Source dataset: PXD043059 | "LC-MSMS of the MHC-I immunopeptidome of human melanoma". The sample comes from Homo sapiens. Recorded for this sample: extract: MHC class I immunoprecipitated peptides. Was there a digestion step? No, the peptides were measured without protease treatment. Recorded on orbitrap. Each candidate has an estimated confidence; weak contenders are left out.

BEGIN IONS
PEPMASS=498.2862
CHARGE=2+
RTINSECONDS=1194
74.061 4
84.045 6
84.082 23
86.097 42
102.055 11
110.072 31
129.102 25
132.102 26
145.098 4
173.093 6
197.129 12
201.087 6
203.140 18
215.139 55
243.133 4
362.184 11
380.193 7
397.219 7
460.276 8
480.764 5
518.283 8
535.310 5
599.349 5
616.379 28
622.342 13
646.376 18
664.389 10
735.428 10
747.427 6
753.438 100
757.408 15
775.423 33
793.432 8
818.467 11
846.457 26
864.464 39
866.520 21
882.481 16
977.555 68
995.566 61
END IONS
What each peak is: 132.102 is y1 +L, 203.140 is y2 +A, 460.276 is y4 +KE, 616.379 is y5 +R, 753.438 is y6 +H, 866.520 is y7 +L, 243.133 is b2 +EL, 380.193 is b3 +H, 664.389 is b5 +RK, 793.432 is b6 +E, 397.219 is b6²⁺, 864.464 is b7 +A, 599.349 is y5-NH3, 735.428 is y6-H2O, 362.184 is b3-H2O, 518.283 is b4-H2O, 646.376 is b5-H2O, 775.423 is b6-H2O, 846.457 is b7-H2O, 102.055 is a1, 215.139 is a2, 995.566 is precursor, 173.093 is internal EA-CO, 201.087 is internal EA, 84.045 is immonium E-H2O, 84.082 is immonium K-NH3, 86.097 is immonium L/I, 110.072 is immonium H
Possible sequences:
#1 ELHRKEAL (confidence 95%)
Formula: C43H74N14O13 | Mass error: +1.9 ppm | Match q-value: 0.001 | Protein match: Heme oxygenase 2 (HMOX2, P30519) | Taxon: Homo sapiens | Neutral mass: 994.558 Da | Stretches of unproven order: none